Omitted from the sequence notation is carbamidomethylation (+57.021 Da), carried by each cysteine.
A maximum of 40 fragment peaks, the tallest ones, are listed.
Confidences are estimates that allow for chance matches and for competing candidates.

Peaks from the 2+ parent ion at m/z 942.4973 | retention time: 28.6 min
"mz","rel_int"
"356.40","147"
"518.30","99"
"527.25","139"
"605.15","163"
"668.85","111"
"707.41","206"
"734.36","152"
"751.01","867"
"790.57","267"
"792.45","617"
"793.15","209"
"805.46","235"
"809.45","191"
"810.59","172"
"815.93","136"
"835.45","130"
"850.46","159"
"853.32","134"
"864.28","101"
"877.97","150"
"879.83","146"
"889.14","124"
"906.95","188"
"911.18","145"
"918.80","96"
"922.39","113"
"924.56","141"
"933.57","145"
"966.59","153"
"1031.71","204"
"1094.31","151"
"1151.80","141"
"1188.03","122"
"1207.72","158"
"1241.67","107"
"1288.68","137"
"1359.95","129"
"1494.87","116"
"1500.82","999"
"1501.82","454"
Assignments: 518.30: y_5; 734.36: y_7 +ES; 805.46: y_8 +A; 1031.71: y_10 +II; 1288.68: y_13 +GTV; 1500.82: y_15 +PD; 751.01: y_15^2; 850.46: y_18^2 +AGA; 906.95: y_19^2 +L; 966.59: b_11; 1494.87: b_16; 835.45: b_10-H2O; 933.57: parent-H2O^2; 1501.82: y_15 iso1
Likeliest peptide: ALAGAPDGTVIIAESQTGGR, probability 0.99
PTMs: none; Precursor mass error: +2.8 ppm; Explained intensity: 48%; Bonds covered: 10 of 19; Protein's organism: Eubacterium limosum

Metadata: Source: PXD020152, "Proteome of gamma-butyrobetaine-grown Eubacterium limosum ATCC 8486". Derived from Eubacterium limosum. Experimental condition: strain: ATCC 8486; genome: CP019962.1; material: cells; treatment: gamma-butyrobetaine as growth substrate; dose: 50 mM; medium: defined anaerobic low salt medium. enzyme=trypsin. The instrument in this experiment was Orbitrap Fusion. The fragment scans are low resolution (about ±0.5 m/z).